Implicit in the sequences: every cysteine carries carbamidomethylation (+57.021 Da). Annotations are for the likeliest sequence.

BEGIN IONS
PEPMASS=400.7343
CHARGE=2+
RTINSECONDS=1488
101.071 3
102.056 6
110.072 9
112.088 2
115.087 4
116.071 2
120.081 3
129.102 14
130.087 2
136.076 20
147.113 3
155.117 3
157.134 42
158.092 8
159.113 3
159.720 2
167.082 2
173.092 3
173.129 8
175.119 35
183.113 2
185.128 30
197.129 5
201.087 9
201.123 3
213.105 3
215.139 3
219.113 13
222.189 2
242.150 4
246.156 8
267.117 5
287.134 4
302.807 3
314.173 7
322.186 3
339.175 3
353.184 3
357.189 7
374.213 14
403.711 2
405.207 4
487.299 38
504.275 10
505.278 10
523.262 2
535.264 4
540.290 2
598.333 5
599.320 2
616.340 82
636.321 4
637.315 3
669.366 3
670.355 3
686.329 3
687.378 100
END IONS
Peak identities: 175.12 (y1) | 246.16 (y2) | 374.21 (y3) | 487.30 (y4) | 616.34 (y5) | 687.38 (y6) | 185.13 (b2) | 314.17 (b3) | 158.09 (y1-NH3) | 357.19 (y3-NH3) | 598.33 (y5-H2O) | 599.32 (y5-NH3) | 669.37 (y6-H2O) | 670.36 (y6-NH3) | 157.13 (a2) | 173.09 (int(AE-CO)) | 201.09 (int(AE)) | 242.15 (int(IQ)) | 101.07 (imm Q) | 102.06 (imm E) | 112.09 (imm R-NH3)
Peptide: IAEIQAR (near certain)
Molecular formula: C34H61N11O11
Explained intensity: 71%
Bonds covered: 6 of 6
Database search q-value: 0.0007
Precursor neutral mass: 799.454 Da
Residues the ladder does not order: none

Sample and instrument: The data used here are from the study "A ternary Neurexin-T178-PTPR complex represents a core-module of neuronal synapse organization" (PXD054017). The study covers Mus musculus and Rattus norvegicus. Proteolysis: trypsin.